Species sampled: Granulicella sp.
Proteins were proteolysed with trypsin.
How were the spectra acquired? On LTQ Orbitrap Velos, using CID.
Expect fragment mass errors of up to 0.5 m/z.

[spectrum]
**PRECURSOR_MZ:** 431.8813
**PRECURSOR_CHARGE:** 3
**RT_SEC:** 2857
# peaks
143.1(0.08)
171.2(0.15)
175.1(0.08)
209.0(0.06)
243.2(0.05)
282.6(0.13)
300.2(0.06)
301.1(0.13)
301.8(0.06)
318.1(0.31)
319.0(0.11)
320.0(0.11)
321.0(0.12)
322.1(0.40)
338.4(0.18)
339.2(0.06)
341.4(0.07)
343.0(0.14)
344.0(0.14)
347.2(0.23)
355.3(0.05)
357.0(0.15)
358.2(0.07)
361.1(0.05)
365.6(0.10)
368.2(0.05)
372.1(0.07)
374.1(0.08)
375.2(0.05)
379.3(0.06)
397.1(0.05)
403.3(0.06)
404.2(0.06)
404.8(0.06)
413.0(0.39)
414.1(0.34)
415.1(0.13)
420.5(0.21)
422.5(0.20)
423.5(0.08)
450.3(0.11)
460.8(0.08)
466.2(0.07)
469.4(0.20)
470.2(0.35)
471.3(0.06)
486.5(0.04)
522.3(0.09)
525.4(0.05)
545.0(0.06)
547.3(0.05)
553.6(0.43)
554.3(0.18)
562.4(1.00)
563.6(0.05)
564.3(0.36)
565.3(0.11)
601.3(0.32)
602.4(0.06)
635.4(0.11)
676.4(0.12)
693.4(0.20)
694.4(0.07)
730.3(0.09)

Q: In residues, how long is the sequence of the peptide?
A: Number of residues: 11.

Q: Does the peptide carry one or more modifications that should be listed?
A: No reportable modification.

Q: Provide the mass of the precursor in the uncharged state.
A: 1292.622 Da, calculated as (m/z − 1.00728) × 3.

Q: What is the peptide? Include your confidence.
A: AVGELMENQFR
Confidence: secure, 99%
Other candidates: none found

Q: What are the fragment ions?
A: 562.4 -> y9++, 322.1 -> y2+, 413.0 -> y6++, 564.3 -> y4+, 470.2 -> b5+, 601.3 -> b6+, 347.2 -> y5++, 693.4 -> y5+, 469.4 -> y7++, 171.2 -> b2+, 282.6 -> y4++, 301.1 -> b6++, 450.3 -> y3+, 565.3 -> y4+ isotope, 365.6 -> b7++, 730.3 -> b7+, 143.1 -> a2+, 175.1 -> y1+, 694.4 -> y5+ isotope, 471.3 -> b5+ isotope, 602.4 -> b6+ isotope, 547.3 -> y4-NH3+